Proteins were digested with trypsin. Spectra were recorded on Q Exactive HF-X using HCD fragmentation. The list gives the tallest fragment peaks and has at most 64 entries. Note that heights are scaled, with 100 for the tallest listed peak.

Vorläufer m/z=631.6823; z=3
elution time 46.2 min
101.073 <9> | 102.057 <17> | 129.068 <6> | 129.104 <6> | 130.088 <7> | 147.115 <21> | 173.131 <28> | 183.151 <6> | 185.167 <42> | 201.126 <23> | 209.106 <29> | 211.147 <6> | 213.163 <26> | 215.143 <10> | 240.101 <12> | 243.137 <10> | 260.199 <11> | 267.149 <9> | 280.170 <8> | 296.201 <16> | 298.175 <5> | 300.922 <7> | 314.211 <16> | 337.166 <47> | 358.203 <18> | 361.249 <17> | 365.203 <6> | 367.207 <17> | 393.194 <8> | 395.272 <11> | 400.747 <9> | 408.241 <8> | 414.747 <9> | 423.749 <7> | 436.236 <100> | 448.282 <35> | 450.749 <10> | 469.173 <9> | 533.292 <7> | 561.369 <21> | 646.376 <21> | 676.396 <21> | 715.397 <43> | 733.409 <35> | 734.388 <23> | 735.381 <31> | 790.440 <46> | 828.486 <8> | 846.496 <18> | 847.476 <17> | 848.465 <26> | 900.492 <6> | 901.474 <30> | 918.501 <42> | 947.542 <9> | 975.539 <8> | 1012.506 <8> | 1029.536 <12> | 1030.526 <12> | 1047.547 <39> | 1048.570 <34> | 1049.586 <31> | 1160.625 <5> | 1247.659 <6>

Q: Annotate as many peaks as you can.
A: 101.073 (immonium Q), 102.057 (immonium E), 129.104 (y1-H2O), 130.088 (y1-NH3), 147.115 (y1), 173.131 (internal-LS-CO), 183.151 (internal-PL-CO), 201.126 (internal-LS), 209.106 (b2), 211.147 (internal-PL), 215.143 (internal-TL), 243.137 (internal-LE), 260.199 (y2), 267.149 (b5++), 296.201 (internal-LSL-H2O), 314.211 (internal-LSL), 337.166 (b3), 358.203 (b7-H2O++), 361.249 (y3), 367.207 (b7++), 408.241 (a4), 414.747 (b8-H2O++), 423.749 (b8++), 436.236 (b4), 448.282 (y4), 450.749 (y8-H2O++), 533.292 (b5), 561.369 (y5), 646.376 (b6), 676.396 (y6), 715.397 (b7-H2O), 733.409 (b7), 790.440 (y7), 828.486 (b8-H2O), 846.496 (b8), 900.492 (y8-H2O), 901.474 (y8-NH3), 918.501 (y8), 947.542 (a9), 975.539 (b9), 1029.536 (y9-H2O), 1030.526 (y9-NH3), 1047.547 (y9), 1160.625 (y10), 1247.659 (y11)

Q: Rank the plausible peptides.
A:
1. AHQVPLSLEQNDLSTLK	confident

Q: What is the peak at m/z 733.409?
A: The peak at m/z 733.409 is the ion b7, which here means the first 7 residues (AHQVPLS), charge 1+.

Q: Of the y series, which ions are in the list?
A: y1, y2, y3, y4, y5, y6, y7, y8, y9, y10 and y11.